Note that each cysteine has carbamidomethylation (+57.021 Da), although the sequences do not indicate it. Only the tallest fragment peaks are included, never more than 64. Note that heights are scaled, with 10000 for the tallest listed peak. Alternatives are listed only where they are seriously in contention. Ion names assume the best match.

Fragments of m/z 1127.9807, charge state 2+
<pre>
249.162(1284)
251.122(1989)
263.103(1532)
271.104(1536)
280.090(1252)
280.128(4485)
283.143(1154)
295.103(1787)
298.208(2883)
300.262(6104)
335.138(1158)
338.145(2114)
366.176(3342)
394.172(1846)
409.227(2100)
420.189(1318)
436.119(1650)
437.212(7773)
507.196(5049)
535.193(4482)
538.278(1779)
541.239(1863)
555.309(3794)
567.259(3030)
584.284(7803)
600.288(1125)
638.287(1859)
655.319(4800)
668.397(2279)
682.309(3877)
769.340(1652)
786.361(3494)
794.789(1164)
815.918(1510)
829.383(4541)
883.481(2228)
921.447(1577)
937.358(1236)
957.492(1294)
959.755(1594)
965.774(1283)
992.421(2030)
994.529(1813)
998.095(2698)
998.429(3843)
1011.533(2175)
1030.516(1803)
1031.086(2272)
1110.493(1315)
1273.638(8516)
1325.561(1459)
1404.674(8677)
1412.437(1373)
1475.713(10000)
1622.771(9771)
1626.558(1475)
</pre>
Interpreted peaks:
  298.208 y2
  555.309 y4
  668.397 y5
  883.481 y7
  1011.533 y8
  1273.638 y10
  1404.674 y11
  1475.713 y12
  1622.771 y13
  538.278 y4-NH3
  994.529 y8-NH3
  436.119 b4-H3PO4
  535.193 b5-H3PO4
Match: AT[Phospho]S[Phospho]NVFAMFDQSQIQEFK[Label:2H(4)] [99%]
PTMs: phosphorylation on T2, phosphorylation on S3 and a SILAC label on K18
Molecular formula: C93H137[2H]4N23O36P2S
Calculated mass: 2253.9357 Da
Mass error: +5.0 ppm
Intensity explained: 36%
Bonds covered: 9 of 17
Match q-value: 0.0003
Measured neutral mass: 2253.947 Da

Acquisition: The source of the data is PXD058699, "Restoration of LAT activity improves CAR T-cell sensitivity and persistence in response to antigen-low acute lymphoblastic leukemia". The sample comes from Homo sapiens. SDS/TCEP lysis, SP3 digestion with Lys-C/trypsin, TiO2 then Fe-NTA phosphopeptide enrichment, high-pH C18 fractionation into 12 concatenated fractions; SILAC (light/medium/heavy) analysed on Q Exactive HF-X. Sample details: strain: Jurkat (CD22BBz CAR clone) co-incubated with NALM6; material: cells; time: 15 min co-incubation; extract: phosphopeptides (TiO2 and Fe-NTA enrichment); fraction: high pH fraction 5. The digestion used trypsin. The spectra come from Q Exactive HF-X, and fragmentation was by HCD.